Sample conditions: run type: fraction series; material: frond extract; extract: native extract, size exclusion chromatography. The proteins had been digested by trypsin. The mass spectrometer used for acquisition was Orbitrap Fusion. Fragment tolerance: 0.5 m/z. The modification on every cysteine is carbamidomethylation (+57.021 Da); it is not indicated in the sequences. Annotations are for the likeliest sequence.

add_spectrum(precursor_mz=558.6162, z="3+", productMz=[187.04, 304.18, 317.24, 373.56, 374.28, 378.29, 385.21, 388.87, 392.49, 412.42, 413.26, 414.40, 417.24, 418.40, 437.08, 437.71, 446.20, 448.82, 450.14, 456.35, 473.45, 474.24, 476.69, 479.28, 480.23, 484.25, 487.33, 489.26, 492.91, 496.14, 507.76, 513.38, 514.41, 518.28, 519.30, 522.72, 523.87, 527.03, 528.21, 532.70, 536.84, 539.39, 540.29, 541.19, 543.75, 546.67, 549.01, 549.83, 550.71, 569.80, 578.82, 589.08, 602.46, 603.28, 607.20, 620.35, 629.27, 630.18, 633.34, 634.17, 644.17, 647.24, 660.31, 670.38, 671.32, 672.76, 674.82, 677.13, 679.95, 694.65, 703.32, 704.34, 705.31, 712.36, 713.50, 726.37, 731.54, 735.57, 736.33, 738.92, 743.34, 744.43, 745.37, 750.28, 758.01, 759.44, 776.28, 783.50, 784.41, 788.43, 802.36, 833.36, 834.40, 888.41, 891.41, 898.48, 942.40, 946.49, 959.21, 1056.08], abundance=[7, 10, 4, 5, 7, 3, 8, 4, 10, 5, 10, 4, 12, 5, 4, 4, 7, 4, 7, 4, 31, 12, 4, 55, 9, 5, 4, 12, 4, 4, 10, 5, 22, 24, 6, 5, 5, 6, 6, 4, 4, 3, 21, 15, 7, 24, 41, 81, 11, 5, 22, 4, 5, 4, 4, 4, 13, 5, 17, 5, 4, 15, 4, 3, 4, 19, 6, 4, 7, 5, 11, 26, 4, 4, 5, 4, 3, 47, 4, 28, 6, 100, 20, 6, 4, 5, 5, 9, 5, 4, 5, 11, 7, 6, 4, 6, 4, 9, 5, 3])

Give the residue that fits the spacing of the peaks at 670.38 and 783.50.
Observed difference: 113.12. Matching residue: leucine or isoleucine (L/I). Residue mass: 113.08.

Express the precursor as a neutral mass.
First m/z − 1.00728, then × 3: 1672.827 Da.

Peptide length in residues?
Residues: 14.

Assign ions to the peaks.
m/z 304.18: y2
m/z 417.24: y3
m/z 518.28: y4
m/z 647.24: y5
m/z 776.28: y6
m/z 891.41: y7
m/z 744.43: y12 2+
m/z 187.04: b2
m/z 670.38: b6
m/z 783.50: b7
m/z 392.49: b7 2+
m/z 898.48: b8
m/z 514.41: b9 2+
m/z 578.82: b10 2+
m/z 735.57: y12-H2O 2+
m/z 629.27: b11 2+ or y5-H2O
m/z 418.40: y3 iso1
m/z 519.30: y4 iso1
m/z 784.41: b7 iso1

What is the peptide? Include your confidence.
SVERPTLDEETIER
Chance of being right: 0.99

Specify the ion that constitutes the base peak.
The annotation at m/z 744.43 is y12 2+, which stands for the last 12 residues (ERPTLDEETIER), charge 2+.